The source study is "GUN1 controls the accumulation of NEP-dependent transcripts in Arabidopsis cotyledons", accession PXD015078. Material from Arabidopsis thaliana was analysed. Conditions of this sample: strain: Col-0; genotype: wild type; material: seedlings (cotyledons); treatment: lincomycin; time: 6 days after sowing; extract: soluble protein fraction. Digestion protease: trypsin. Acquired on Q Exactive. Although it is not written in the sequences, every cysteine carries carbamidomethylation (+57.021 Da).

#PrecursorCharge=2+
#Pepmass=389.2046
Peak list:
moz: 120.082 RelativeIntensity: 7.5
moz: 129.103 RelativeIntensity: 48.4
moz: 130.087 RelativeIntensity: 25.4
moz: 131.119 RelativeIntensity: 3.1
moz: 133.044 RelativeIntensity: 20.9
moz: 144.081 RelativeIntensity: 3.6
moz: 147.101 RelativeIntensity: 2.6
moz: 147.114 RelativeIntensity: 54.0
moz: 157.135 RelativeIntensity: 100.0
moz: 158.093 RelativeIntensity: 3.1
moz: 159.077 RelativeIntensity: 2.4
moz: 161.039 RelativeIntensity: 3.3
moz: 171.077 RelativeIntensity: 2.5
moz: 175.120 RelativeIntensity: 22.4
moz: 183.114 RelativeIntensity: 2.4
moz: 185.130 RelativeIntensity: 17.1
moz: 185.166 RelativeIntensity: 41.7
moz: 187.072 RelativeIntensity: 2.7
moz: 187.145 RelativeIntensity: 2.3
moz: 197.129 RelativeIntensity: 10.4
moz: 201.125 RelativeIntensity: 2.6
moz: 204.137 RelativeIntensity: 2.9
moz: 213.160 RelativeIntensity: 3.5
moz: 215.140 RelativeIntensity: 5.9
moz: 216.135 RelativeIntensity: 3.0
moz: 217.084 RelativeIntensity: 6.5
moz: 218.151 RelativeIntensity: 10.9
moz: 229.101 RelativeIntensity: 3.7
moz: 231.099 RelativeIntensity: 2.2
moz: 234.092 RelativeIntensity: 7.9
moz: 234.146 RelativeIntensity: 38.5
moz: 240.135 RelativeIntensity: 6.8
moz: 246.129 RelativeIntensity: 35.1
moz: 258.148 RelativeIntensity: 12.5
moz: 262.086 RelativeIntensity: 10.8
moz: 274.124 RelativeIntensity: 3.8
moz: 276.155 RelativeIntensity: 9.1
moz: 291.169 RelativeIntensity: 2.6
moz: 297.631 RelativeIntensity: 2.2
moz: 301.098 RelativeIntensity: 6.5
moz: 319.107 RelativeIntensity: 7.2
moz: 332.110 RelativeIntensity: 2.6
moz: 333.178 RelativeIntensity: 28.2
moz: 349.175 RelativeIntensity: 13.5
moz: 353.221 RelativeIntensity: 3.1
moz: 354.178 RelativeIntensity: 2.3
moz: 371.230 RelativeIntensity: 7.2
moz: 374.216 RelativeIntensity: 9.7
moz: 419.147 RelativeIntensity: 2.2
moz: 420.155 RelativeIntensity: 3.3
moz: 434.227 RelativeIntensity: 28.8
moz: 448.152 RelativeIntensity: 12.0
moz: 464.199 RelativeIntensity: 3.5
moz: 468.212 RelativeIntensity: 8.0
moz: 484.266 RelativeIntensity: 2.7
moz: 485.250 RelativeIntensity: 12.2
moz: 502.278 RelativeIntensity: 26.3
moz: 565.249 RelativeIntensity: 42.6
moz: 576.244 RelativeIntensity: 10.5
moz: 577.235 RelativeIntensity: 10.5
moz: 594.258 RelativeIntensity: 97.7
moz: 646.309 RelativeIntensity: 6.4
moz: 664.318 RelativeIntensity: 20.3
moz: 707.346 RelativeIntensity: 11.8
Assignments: 147.114 y1 +K | 234.146 y2 +S | 349.175 y3 +D | 464.199 y4 +D | 565.249 y5 +T | 664.318 y6 +V | 213.160 b2 +IV | 129.103 y1-H2O | 130.087 y1-NH3 | 216.135 y2-H2O | 274.124 y5-H2O^2+ | 646.309 y6-H2O | 185.166 a2 | 332.110 int. TDD
Best hit: IVTDDSK
Estimated probability: 0.50
Close rivals: LVTDDSK, 0.50
These differ only by I and L, which have the same mass.
Precursor neutral mass: 776.395 Da